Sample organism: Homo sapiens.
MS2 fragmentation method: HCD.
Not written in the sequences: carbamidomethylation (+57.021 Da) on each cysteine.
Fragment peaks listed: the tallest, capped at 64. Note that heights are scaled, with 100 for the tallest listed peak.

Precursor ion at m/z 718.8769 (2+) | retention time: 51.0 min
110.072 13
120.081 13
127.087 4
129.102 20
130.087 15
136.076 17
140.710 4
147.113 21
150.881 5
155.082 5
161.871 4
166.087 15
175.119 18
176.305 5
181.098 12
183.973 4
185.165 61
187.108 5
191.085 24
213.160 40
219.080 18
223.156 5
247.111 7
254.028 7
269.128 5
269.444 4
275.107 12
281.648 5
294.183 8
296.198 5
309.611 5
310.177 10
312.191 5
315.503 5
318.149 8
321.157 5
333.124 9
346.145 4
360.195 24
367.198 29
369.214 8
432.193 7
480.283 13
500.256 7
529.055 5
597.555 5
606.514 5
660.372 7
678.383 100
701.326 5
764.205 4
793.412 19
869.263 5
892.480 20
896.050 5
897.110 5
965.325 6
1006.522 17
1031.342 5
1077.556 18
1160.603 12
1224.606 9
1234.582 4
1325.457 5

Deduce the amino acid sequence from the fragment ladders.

Precursor at m/z 718.8769 and 2+, hence neutral mass 1435.739 Da.

Starting from water plus a proton (19.018), the y series reads from the C-terminus:
y1 147.113: +128.095 = K
y2 310.177: +163.064 = Y
y3 367.198: +57.021 = G
y4 480.283: +113.085 = L/I
y6 678.383: +198.100 = a gap that may be P + T (this step gives no order)
y7 793.412: +115.029 = D
y8 892.480: +99.068 = V
y9 1006.522: +114.042 = N
y10 1077.556: +71.034 = A
y11 1224.606: +147.050 = M(+15.99)
Subtract the last y ion from the whole peptide (MH+): 212.14 = a gap that may be L/I + V (this step gives no order)

b fragments, read from the N-terminus, starting with one proton (1.007):
b2 213.160: +212.153 = a gap that may be L/I + V (this step gives no order)
b3 360.195: +147.035 = M(+15.99)

Putting the steps together: [212.153]M(ox)ANVD[198.100]LGYK. This is not a full sequence. Leu and Ile weigh the same, so both are written L.

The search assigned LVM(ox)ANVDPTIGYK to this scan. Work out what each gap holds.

LV accounts for the 212.153 gap (calc. 212.152).
PT accounts for the 198.100 gap (calc. 198.100).
Peptide mass: 1435.738 Da (calculated).

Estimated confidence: 99%
Fragment assignments: {"129.102": "y1-H2O", "130.087": "y1-NH3", "136.076": "immonium Y", "147.113": "y1", "185.165": "a2", "191.085": "internal M(ox)A-CO", "213.160": "b2", "219.080": "internal M(ox)A", "247.111": "internal VM(ox)", "294.183": "internal PTI-H2O", "296.198": "b3-CH4SO", "310.177": "y2", "312.191": "internal PTI", "318.149": "internal VM(ox)A", "333.124": "internal M(ox)AN", "360.195": "b3", "367.198": "y3", "369.214": "internal PTIG", "432.193": "internal VM(ox)AN", "480.283": "y4", "660.372": "y6-H2O", "678.383": "y6", "793.412": "y7", "892.480": "y8", "1006.522": "y9", "1077.556": "y10", "1160.603": "y11-CH4SO", "1224.606": "y11"}